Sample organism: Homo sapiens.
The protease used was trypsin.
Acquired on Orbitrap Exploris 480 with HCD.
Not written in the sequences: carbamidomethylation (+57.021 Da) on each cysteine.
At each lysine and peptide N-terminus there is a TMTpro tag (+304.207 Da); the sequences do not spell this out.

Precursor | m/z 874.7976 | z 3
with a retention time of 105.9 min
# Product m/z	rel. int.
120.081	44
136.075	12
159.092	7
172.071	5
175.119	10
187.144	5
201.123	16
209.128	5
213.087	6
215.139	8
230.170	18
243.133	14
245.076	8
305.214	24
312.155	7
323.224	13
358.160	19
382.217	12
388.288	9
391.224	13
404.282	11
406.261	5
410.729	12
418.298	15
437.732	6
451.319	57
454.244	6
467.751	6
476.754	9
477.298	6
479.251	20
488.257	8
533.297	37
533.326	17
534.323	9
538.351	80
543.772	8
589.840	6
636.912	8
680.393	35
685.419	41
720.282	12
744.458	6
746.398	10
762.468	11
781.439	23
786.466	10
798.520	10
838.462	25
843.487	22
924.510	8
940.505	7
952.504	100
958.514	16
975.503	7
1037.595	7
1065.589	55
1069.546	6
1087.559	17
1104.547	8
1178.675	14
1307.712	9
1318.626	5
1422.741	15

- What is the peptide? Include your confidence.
  LDFTGNLIEDIEDGTFSK
Confidence: 99%
Alternatives: none

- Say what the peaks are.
  451.319 y1
538.351 y2
685.419 y3
786.466 y4
843.487 y5
958.514 y6
1087.559 y7
418.298 b1
533.326 b2
680.393 b3
781.439 b4
838.462 b5
952.504 b6
1065.589 b7
1178.675 b8
1307.712 b9
1422.741 b10
940.505 y6-18
1069.546 y7-18
924.510 a6
1037.595 a7
172.071 internal-GN
215.139 internal-IE-28
243.133 internal-IE
245.076 internal-ED
358.160 internal-IED
120.081 Imm-F
305.214 intact tag

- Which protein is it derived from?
  Mimecan (OGN, P20774), residues 148 to 165.